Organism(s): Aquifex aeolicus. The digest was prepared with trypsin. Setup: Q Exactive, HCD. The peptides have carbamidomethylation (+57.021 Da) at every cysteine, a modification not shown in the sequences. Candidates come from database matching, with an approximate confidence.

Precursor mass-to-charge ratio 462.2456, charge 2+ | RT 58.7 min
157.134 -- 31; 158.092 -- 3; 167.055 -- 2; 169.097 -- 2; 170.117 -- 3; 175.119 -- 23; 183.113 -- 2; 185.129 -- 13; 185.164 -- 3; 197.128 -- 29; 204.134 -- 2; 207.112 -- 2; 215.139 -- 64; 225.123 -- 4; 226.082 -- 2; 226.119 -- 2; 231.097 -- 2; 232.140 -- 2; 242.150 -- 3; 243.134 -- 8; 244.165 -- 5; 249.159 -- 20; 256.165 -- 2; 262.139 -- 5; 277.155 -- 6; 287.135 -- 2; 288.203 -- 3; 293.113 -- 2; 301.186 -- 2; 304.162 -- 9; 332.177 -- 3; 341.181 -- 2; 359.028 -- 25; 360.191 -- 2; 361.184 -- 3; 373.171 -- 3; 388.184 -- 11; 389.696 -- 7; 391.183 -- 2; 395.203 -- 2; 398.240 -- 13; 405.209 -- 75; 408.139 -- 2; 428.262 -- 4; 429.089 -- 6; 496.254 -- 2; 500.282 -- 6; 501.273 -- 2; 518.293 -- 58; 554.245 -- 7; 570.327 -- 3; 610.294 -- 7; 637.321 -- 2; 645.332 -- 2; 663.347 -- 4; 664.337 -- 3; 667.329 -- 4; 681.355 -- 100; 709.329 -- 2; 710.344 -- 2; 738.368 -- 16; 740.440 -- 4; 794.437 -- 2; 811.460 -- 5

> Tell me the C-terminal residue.
Arginine, i.e. R.

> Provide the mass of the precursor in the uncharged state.
Take the m/z, subtract 1.00728, multiply what remains by 2, and you get 922.477 Da.

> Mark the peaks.
y_1 +R at 175.119 | y_2 +E at 304.162 | y_3 +T at 405.209 | y_4 +L at 518.293 | y_5 +Y at 681.355 | y_5^2 at 341.181 | y_6 +I at 794.437 | b_2 +EI at 243.134 | y_1-NH3 at 158.092 | y_2-NH3 at 287.135 | y_4-H2O at 500.282 | y_5-H2O at 663.347 | y_5-H2O^2 at 332.177 | b_2-H2O at 225.123 | b_3-H2O at 388.184 | b_4-H2O at 501.273 | a_2 at 215.139 | int TE at 231.097 | int IY-CO at 249.159 | int IY at 277.155

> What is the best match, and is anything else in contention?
{"EIYLTER": 0.99}

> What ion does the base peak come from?
m/z 681.355 corresponds to y_5, i.e. the last 5 residues (YLTER), charge 1+.

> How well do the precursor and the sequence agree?
Calculation gives m/z 462.2453, hence an error of +0.7 ppm.

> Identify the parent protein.
2-dehydro-3-deoxyphosphooctonate aldolase (kdsA, O66496), residues 148 to 154.

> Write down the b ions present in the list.
b2.